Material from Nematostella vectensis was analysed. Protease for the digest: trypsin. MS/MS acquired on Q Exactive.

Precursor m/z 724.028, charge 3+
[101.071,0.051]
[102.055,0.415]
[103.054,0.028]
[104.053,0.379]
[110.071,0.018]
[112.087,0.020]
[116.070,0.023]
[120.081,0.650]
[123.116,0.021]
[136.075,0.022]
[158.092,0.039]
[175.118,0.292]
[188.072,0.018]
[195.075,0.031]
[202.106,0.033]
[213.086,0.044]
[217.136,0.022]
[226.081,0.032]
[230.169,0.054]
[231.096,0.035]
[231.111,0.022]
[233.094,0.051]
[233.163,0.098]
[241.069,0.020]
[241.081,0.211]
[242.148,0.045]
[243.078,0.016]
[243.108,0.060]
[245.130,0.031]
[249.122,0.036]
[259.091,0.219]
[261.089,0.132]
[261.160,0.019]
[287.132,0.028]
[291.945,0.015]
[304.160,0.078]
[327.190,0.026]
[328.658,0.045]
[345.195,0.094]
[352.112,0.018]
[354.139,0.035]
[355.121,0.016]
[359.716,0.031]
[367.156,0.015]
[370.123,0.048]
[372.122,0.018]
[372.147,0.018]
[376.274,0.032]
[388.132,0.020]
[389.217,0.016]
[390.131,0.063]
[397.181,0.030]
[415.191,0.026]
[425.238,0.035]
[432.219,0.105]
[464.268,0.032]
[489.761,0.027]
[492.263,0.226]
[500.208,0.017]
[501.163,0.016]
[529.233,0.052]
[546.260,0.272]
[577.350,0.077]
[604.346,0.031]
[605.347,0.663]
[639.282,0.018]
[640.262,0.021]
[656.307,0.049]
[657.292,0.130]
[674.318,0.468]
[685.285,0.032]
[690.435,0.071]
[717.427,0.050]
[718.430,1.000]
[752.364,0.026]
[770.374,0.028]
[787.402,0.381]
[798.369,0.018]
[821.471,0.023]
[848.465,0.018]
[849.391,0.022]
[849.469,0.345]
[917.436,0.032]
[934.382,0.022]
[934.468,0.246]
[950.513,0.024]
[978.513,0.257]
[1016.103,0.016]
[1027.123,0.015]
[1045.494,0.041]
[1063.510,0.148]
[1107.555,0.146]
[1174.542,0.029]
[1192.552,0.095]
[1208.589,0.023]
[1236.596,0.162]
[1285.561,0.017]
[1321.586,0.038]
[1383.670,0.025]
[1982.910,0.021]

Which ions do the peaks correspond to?
y1: 175.118
y2: 304.160
y3: 432.219
y4: 546.260
y5: 674.318
y6: 787.402
y7: 934.468
y8: 1063.510
y9: 1192.552
y10: 1321.586
b1: 345.195
b2: 492.263
b3: 605.347
b4: 718.430
b5: 849.469
b6: 978.513
b7: 1107.555
b8: 1236.596
b9: 1383.670
y1-NH3: 158.092
y2-NH3: 287.132
y3-NH3: 415.191
y4-NH3: 529.233
y5-H2O: 656.307
y5-NH3: 657.292
y5-H2O++: 328.658
y6-NH3: 770.374
y7-NH3: 917.436
y8-H2O: 1045.494
y9-H2O: 1174.542
a2: 464.268
a3: 577.350
a4: 690.435
a5: 821.471
a6: 950.513
internal LM-CO: 217.136
internal EE-CO: 231.096
internal ME-CO: 233.094
internal FL-CO: 233.163
internal EE-H2O: 241.081
internal IQ: 242.148
internal ME-H2O: 243.078
internal QN: 243.108
internal LM: 245.130
internal EE: 259.091
internal ME: 261.089
internal FL: 261.160
internal NQE-H2O: 354.139
internal EEE-H2O: 370.123
internal MEE-H2O: 372.122
internal NQE: 372.147
internal EEE: 388.132
internal FIQ: 389.217
internal MEE: 390.131
internal QNQE: 500.208
immonium Q: 101.071
immonium E: 102.055
immonium M: 104.053
immonium R-NH3: 112.087
immonium F: 120.081
intact tag: 230.169

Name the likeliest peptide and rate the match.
{"(tmt)-DFLLMEEEFIQNQER": "firm, 99%"}

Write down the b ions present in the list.
b1, b2, b3, b4, b5, b6, b7, b8 and b9.

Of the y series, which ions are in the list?
y1, y2, y3, y4, y5, y6, y7, y8, y9 and y10.

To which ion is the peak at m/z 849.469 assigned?
The signal at m/z 849.469 is annotated b5: the first 5 residues (DFLLM), charge 1+.

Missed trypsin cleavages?
It has none.